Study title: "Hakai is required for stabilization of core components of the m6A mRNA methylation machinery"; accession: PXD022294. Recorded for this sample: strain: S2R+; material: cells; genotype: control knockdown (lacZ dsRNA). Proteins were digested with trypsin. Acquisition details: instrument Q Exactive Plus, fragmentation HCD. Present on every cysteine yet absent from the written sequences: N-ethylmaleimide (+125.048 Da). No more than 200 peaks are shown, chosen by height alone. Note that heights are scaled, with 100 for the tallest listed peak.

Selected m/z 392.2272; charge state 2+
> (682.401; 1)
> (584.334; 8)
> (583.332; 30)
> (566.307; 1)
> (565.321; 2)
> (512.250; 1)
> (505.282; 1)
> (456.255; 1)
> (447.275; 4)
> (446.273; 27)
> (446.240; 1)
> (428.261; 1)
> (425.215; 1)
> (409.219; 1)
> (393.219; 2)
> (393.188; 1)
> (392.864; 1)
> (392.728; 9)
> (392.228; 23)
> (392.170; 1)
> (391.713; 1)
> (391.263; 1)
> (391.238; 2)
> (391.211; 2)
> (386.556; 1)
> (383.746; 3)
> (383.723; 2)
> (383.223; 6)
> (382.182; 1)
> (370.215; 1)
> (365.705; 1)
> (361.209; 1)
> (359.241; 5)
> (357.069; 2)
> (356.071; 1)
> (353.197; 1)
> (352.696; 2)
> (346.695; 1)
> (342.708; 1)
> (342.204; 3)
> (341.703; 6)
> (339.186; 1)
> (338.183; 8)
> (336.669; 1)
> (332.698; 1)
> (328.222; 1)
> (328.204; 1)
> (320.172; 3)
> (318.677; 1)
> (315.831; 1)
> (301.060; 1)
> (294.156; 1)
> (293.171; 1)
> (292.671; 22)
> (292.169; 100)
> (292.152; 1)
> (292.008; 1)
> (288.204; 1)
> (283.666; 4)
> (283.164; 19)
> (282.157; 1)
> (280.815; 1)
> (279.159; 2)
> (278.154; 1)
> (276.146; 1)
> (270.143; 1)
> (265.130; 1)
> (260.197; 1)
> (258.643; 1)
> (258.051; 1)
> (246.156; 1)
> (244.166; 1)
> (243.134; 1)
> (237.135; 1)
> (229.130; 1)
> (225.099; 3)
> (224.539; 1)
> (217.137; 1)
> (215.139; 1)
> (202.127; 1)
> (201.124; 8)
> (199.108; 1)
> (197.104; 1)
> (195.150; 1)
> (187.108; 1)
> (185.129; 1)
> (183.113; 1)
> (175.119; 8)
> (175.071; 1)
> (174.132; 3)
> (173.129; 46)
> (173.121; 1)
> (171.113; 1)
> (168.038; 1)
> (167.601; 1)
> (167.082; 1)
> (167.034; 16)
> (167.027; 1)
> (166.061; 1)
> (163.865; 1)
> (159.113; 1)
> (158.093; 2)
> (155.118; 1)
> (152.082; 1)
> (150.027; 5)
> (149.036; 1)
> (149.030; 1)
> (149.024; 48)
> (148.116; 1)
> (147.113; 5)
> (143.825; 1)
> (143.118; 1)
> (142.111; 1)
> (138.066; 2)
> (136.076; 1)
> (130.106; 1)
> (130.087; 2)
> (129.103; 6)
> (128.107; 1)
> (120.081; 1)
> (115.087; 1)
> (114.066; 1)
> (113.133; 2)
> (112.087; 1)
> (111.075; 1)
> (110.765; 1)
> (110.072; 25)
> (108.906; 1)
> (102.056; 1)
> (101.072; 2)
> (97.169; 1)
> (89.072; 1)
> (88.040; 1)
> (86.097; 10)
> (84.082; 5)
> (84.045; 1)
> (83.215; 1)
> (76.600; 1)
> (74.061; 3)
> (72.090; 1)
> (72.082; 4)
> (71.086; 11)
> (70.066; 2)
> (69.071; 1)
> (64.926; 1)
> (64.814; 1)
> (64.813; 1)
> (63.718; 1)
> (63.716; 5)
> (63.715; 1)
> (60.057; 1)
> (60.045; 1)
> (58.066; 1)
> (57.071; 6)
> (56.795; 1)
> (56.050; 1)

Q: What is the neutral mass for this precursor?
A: Using (m/z − 1.00728) × 2, the mass is 782.440 Da.

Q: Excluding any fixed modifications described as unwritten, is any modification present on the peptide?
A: None to report.

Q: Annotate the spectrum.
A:
175.119 → y1
246.156 → y2
359.241 → y3
446.273 → y4
583.332 → y5
292.169 → y5^2
682.401 → y6
341.703 → y6^2
201.124 → b2
338.183 → b3
425.215 → b4
158.093 → y1-NH3
229.130 → y2-NH3
428.261 → y4-H2O
565.321 → y5-H2O
566.307 → y5-NH3
283.164 → y5-H2O^2
332.698 → y6-H2O^2
183.113 → b2-H2O
320.172 → b3-H2O
74.061 → a1
173.129 → a2
383.223 → prec-H2O^2
392.228 → prec^2
185.129 → int(LA)
197.104 → int(HS-CO)
225.099 → int(HS)
237.135 → int(VH)
409.219 → int(HSLA)
60.045 → imm S
72.082 → imm V
86.097 → imm L/I
110.072 → imm H
112.087 → imm R-NH3
111.075 → imm H M+1
174.132 → a2 M+1
202.127 → b2 M+1
283.666 → y5-H2O^2 M+1
292.671 → y5^2 M+1
293.171 → y5^2 M+2
339.186 → b3 M+1
342.204 → y6^2 M+1
342.708 → y6^2 M+2
383.723 → prec-H2O^2 M+1
392.728 → prec^2 M+1
447.275 → y4 M+1
584.334 → y5 M+1

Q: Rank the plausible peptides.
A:
#1 TVHSLAR (confidence 99%)